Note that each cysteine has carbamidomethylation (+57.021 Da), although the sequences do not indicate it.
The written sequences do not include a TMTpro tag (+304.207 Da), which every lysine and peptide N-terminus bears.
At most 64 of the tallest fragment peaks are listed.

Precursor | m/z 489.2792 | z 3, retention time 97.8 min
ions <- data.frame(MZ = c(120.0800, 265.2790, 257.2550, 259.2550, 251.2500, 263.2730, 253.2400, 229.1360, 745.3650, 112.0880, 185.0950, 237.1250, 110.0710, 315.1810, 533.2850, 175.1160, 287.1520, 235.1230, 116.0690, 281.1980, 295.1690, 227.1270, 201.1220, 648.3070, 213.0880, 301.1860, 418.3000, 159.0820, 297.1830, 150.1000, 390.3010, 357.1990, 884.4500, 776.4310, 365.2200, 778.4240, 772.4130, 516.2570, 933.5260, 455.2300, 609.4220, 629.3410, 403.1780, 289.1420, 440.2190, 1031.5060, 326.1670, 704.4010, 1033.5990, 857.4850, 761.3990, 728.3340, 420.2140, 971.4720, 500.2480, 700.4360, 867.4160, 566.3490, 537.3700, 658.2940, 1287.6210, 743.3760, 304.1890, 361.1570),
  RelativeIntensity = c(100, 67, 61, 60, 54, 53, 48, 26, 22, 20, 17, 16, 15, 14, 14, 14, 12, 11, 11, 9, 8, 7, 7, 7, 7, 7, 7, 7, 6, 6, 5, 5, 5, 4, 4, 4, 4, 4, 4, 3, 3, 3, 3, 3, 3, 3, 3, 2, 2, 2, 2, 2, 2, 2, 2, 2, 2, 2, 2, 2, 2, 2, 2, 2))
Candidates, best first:
1. LFRPDLNMR: 99%
Precursor error: -2.6 ppm; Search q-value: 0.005; Observed mass: 1464.816 Da
Peak assignments:
- 112.0880: imm(R-NH3)
- 120.0800: imm(F)
- 175.1160: y1
- 390.3010: a1
- 403.1780: y3-NH3
- 418.3000: b1
- 516.2570: y4-NH3
- 533.2850: y4
- 537.3700: a2
- 648.3070: y5
- 728.3340: y6-NH3
- 745.3650: y6
- 884.4500: y7-NH3
- 1031.5060: y8-NH3

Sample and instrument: The biological material was derived from Cricetulus griseus. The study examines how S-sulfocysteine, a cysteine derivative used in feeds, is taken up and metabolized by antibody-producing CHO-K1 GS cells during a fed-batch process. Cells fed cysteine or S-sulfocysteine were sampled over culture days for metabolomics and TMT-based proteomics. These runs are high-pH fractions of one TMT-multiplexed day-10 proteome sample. Recorded for this sample: run type: fraction series; strain: CHO-K1 GS; material: cells; extract: tryptic peptides, high pH reversed-phase fraction; fraction: fraction 4. Protein digestion was performed with trypsin. The mass spectrometer was timsTOF Pro.